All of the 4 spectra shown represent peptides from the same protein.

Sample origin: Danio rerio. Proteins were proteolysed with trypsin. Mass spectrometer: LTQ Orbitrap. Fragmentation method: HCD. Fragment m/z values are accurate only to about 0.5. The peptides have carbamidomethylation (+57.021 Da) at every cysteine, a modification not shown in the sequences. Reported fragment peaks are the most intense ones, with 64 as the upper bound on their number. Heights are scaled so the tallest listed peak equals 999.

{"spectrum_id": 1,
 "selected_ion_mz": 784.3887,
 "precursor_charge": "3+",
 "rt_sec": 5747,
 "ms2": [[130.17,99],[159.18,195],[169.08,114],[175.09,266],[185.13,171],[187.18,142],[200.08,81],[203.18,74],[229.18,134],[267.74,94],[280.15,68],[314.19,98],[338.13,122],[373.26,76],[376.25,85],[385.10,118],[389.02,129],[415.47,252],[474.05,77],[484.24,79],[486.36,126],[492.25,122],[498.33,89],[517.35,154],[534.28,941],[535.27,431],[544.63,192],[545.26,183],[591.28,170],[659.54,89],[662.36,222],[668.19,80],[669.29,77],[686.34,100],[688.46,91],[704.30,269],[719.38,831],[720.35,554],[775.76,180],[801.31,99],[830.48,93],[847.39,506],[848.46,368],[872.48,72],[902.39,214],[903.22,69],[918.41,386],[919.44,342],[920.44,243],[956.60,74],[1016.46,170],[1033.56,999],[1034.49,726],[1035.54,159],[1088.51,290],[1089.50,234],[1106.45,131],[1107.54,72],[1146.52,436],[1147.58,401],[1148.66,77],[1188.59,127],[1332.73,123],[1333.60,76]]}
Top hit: TTECVLSEVSVIDAQGQPVYR
Confidence: 0.99
Assigned peaks: y1 175.09 | b2-H2O 185.13 | b2 203.18 | y4++ 267.74 | b3-H2O 314.19 | y2 338.13 | b4-H2O 474.05 | b4 492.25 | y9++ or y4-NH3 517.35 | y4 534.28 | y4 isotope 535.27 | b5 591.28 | y5 662.36 | b6-H2O 686.34 | b6 704.30 | y6 719.38 | y7-NH3 830.48 | y7 847.39 | b8-H2O 902.39 | b8-H2O isotope 903.22 | y8 918.41 | y9-NH3 1016.46 | y9 1033.56 | y9 isotope 1034.49 | b10-H2O 1088.51 | b10-H2O isotope 1089.50 | b10 1106.45 | b10 isotope 1107.54 | y10 1146.52 | y12 1332.73 | y12 isotope 1333.60

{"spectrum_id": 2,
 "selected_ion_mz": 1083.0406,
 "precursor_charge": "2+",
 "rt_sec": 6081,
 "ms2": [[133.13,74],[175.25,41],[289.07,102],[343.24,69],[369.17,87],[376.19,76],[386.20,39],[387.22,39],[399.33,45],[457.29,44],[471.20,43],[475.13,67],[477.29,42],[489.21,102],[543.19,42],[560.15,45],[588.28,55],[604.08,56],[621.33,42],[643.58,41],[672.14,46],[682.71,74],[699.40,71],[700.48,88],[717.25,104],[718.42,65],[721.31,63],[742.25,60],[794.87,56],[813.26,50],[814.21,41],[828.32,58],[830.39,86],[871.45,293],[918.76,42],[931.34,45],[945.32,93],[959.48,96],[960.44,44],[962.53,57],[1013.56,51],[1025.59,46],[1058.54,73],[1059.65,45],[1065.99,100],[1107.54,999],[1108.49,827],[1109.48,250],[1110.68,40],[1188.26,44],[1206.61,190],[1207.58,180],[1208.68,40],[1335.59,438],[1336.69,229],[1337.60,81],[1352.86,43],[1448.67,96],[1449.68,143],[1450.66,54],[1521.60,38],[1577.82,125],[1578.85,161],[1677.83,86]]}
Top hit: ISCQVEIEVPQTCSFVLR
Confidence: 0.99
Assigned peaks: y1 175.25 | b3-H2O 343.24 | y3-H2O 369.17 | y3 387.22 | b4-H2O 471.20 | b4 489.21 | b5 588.28 | y5 621.33 | b6-H2O 699.40 | b6 717.25 | b7-NH3 813.26 | b7 830.39 | a8 931.34 | b8 959.48 | b8 isotope 960.44 | b9 1058.54 | b9 isotope 1059.65 | y9 1107.54 | y9 isotope 1108.49 | y10 1206.61 | y10 isotope 1207.58 | y11 1335.59 | y11 isotope 1336.69 | y12 1448.67 | y13 1577.82

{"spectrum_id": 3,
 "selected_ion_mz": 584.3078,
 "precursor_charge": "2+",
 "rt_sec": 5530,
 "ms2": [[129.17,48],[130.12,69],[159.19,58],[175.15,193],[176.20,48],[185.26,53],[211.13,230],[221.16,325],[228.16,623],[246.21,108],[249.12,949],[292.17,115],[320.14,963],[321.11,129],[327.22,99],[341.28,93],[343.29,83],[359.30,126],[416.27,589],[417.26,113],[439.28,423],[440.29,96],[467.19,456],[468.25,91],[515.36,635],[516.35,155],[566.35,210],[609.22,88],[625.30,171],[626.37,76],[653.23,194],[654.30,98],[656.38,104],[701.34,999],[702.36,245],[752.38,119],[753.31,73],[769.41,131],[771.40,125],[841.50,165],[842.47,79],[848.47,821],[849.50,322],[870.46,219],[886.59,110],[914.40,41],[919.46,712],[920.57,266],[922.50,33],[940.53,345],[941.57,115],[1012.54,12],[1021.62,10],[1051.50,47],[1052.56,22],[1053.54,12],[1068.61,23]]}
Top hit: (pyro)-QHAFWVGLAR
Confidence: 0.99
Assigned peaks: imm(W) 159.19 | y1 175.15 | a2 221.16 | y2-H2O 228.16 | y2 246.21 | b2 249.12 | a3 292.17 | b3 320.14 | b5++ 327.22 | y3-H2O 341.28 | y3 359.30 | y4 416.27 | y4 isotope 417.26 | b4 467.19 | b4 isotope 468.25 | y5 515.36 | y5 isotope 516.35 | a5 625.30 | b5 653.23 | b5 isotope 654.30 | y6 701.34 | y6 isotope 702.36 | b6 752.38 | b6 isotope 753.31 | y7 848.47 | y7 isotope 849.50 | y8 919.46 | y8 isotope 920.57 | b8 922.50

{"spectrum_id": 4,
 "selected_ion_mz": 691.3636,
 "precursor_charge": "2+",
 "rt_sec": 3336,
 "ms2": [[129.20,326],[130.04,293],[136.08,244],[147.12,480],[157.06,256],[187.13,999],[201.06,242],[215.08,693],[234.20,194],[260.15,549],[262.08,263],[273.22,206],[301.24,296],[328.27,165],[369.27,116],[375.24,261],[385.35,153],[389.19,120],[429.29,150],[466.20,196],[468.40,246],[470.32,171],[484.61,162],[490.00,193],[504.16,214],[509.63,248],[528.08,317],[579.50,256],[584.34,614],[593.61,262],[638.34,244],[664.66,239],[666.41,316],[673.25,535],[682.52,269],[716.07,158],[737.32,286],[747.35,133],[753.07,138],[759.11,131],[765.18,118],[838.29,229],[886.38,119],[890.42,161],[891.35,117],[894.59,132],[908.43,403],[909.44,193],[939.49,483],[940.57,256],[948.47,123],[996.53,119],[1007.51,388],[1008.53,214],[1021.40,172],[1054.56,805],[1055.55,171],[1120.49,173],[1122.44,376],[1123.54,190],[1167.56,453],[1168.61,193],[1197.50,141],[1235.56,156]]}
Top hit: DVIDTTAYKDIK
Confidence: 0.99
Assigned peaks: imm(Y) 136.08 | y1 147.12 | a2 187.13 | b2 215.08 | y2 260.15 | b3 328.27 | y6++ 369.27 | y3 375.24 | y8++ 470.32 | y9++ 528.08 | y10++ 584.34 | y5 666.41 | precursor-H2O++ 682.52 | y6 737.32 | y8 939.49 | y8 isotope 940.57 | b9 1007.51 | b9 isotope 1008.53 | y9 1054.56 | y9 isotope 1055.55 | b10 1122.44 | b10 isotope 1123.54 | y10 1167.56 | y10 isotope 1168.61 | b11 1235.56

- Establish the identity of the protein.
  Apolipoprotein B-100 (apoba, A0A8N7T7N7).